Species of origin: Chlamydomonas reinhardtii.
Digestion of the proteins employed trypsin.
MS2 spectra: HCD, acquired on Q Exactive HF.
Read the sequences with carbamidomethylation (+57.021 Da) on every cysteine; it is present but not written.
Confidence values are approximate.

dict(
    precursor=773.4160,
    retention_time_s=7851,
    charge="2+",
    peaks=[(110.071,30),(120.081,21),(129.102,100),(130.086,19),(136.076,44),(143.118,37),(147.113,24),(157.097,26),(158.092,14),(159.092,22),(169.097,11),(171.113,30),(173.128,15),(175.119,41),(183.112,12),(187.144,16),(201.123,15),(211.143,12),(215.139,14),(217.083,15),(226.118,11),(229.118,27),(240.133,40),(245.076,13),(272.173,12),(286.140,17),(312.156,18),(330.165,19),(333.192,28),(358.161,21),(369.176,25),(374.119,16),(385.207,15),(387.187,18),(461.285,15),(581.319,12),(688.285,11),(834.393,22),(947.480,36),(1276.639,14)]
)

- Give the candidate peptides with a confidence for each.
  VGLDTILDEEKWK
Estimated confidence: 0.99

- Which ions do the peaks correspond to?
  147.113  y1 +K
333.192  y2 +W
461.285  y3 +K
834.393  y6 +DEE
947.480  y7 +L
1276.639  y10 +DTI
157.097  b2 +VG
385.207  b4 +LD
130.086  y1-NH3
129.102  a2
286.140  internal GLD
312.156  internal LDT-H2O
330.165  internal LDT
358.161  internal LDE
369.176  internal EEK-H2O
374.119  internal DEE
387.187  internal EEK
159.092  W immonium

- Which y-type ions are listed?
  y1, y2, y3, y6, y7 and y10.

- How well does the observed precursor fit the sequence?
  The calculated m/z comes out at 773.4116, for an error of +5.7 ppm.

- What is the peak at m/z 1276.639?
  That peak, m/z 1276.639, is y10: the last 10 residues (DTILDEEKWK), charge 1+.